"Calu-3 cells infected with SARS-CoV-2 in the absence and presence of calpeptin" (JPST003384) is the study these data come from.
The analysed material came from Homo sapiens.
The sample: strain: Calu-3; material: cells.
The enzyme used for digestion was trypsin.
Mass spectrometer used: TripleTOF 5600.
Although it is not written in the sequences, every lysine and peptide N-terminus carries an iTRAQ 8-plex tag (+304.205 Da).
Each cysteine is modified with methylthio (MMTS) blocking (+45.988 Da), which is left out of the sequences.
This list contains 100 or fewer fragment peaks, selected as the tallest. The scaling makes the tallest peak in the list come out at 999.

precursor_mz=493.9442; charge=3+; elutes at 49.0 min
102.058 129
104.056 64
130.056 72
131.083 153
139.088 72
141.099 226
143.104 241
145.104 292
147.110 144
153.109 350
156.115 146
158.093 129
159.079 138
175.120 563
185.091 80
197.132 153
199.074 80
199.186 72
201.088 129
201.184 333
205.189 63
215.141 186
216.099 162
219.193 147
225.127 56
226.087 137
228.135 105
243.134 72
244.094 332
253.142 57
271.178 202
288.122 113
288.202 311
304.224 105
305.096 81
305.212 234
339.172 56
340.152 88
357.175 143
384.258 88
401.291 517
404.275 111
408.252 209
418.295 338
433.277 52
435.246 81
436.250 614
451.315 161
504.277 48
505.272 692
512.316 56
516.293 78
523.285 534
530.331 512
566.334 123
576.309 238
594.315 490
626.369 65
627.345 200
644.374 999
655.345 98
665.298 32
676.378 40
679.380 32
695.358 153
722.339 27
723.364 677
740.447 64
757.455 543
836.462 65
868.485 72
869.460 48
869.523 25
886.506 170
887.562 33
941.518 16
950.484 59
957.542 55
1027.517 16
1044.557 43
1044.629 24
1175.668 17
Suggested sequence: MSAEINEIIR - very strong, 99%
Molecular formula: C56[13C]7H110N17[15N]O20S | Theoretical neutral mass: 1478.8070 Da | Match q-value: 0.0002 | Protein: Vinculin (VCL, P18206) | Location: 237-246 | Species: Homo sapiens | Measured neutral mass: 1478.811 Da | Residues whose order the peaks leave open: none
Peak annotations: 644.374 (y5), 505.272 (b2-H2O), 723.364 (b4), 436.250 (b1), 175.120 (y1), 757.455 (y6), 523.285 (b2), 401.291 (y3), 530.331 (y4), 594.315 (b3), 244.094 (NE internal), 288.202 (y2), 576.309 (b3-H2O), 305.212 (whole tag), 408.252 (a1), 271.178 (y2-NH3), 627.345 (y5-NH3), 215.141 (EI-CO internal), 886.506 (y7), 216.099 (NE-CO internal), 357.175 (EIN internal), 201.088 (AE internal), 158.093 (y1-NH3), 566.334 (a3), 228.135 (IN internal), 384.258 (y3-NH3), 435.246 (y7-NH3²⁺), 243.134 (EI internal), 868.485 (y7-H2O), 626.369 (y5-H2O), 836.462 (b5), 104.056 (Imm-M), 950.484 (b6), 512.316 (y4-H2O), 957.542 (y8), 869.460 (y7-NH3), 1044.557 (y9)